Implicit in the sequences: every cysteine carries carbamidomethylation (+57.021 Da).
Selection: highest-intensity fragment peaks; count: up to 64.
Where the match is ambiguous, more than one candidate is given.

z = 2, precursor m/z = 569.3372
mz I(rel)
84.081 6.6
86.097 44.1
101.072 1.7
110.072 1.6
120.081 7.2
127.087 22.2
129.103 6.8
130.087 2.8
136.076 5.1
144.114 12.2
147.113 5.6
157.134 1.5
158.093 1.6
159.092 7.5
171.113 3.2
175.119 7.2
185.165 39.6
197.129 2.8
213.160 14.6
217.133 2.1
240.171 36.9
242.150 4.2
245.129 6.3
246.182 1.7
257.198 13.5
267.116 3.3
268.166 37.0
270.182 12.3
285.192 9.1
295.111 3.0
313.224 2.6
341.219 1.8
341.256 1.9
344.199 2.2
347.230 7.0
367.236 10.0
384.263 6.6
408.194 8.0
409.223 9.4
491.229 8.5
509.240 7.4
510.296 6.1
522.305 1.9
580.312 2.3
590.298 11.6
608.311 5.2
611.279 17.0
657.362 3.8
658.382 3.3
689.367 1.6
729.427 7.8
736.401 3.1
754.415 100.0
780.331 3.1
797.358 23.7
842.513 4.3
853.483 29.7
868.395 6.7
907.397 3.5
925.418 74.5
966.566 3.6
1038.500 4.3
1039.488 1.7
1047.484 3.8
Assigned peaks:
147.11,y1
246.18,y2
347.23,y3
510.30,y4
657.36,y5
754.42,y6
853.48,y7
966.57,y8
285.19,b2
384.26,b3
129.10,y1-H2O
130.09,y1-NH3
736.40,y6-H2O
268.17,b2-NH3
367.24,b3-NH3
144.11,a1
257.20,a2
185.17,internal-LV-CO
197.13,internal-VP
213.16,internal-LV
217.13,internal-PF-CO
245.13,internal-PF
344.20,internal-VPF
408.19,internal-PFY
509.24,internal-PFYT
608.31,internal-PFYTV
84.08,imm(K-NH3)
86.10,imm(L/I)
120.08,imm(F)
136.08,imm(Y)
What it could be:
1. K(carb)LVPFYTVK: very likely, 90%
Calculated monoisotopic mass: 1136.6594 Da | Error: +0.4 ppm | Explained intensity: 58% | Cleavages seen: 8 of 8 | Order not shown by the fragments: none

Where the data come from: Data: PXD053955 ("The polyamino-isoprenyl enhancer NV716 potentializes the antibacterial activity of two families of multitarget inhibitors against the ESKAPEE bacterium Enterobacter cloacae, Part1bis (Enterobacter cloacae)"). Species: Enterobacter cloacae. Recorded for this sample: strain: ATCC 23355; material: cell lysate; extract: streptavidin enrichment of click-labelled proteins. Digestion enzyme: trypsin. Which instrument? Q Exactive Plus. The peak lists were processed by MaxQuant, which moves fragments of known charge to their 1+ m/z.